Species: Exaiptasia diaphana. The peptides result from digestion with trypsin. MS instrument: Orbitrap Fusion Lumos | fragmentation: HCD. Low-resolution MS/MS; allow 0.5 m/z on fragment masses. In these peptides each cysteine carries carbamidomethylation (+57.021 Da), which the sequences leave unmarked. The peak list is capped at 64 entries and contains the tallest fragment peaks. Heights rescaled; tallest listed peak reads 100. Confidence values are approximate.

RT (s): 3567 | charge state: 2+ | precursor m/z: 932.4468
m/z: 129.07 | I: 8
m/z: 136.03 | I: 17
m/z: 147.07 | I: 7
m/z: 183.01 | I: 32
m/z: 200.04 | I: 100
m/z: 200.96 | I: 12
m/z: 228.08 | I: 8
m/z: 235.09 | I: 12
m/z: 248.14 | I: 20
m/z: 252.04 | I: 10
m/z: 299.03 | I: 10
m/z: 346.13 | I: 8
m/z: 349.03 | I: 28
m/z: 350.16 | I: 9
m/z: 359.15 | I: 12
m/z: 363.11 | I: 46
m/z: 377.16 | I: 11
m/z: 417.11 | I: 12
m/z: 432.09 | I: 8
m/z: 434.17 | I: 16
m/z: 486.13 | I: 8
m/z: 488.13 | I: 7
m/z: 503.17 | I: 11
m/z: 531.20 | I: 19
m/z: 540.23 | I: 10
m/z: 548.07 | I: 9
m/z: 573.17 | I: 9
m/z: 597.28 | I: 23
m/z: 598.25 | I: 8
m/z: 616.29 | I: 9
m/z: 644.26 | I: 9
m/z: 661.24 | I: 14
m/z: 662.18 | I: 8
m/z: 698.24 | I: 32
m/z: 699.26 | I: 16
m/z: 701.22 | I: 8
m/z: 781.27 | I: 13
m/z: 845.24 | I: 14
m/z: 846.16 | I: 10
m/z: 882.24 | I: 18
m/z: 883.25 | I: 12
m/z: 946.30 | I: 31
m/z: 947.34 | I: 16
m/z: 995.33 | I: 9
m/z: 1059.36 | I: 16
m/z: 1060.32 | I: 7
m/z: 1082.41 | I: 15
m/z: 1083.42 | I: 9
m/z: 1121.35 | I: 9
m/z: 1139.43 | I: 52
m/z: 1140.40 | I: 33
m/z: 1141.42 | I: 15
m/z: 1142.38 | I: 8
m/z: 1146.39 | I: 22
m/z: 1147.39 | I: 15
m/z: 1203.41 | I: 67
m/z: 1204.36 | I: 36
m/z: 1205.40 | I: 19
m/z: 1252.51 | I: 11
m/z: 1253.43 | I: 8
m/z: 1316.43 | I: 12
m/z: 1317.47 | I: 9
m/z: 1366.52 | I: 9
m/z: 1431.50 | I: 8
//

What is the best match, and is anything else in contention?
AQYANLGSLTM[+15.9949]TGYETK (confidence 99%)

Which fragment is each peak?
200.04 b2; 1203.41 y11; 363.11 b3; 1204.36 y11 isotope; 698.24 y6; 183.01 b2-NH3; 946.30 y8; 597.28 y5; 1146.39 y10; 248.14 y2; 531.20 b5-NH3; 136.03 imm(Y); 699.26 y6 isotope; 947.34 y8 isotope; 434.17 b4; 1059.36 y9; 1147.39 y10 isotope; 845.24 y7; 661.24 b6; 359.15 y3-H2O; 417.11 b4-NH3; 1316.43 y12; 377.16 y3; 540.23 y4; 846.16 y7 isotope; 644.26 b6-NH3; 1317.47 y12 isotope; 548.07 b5; 129.07 y1-H2O; 598.25 y5 isotope; 346.13 b3-NH3; 701.22 b7-NH3; 1060.32 y9 isotope; 147.07 y1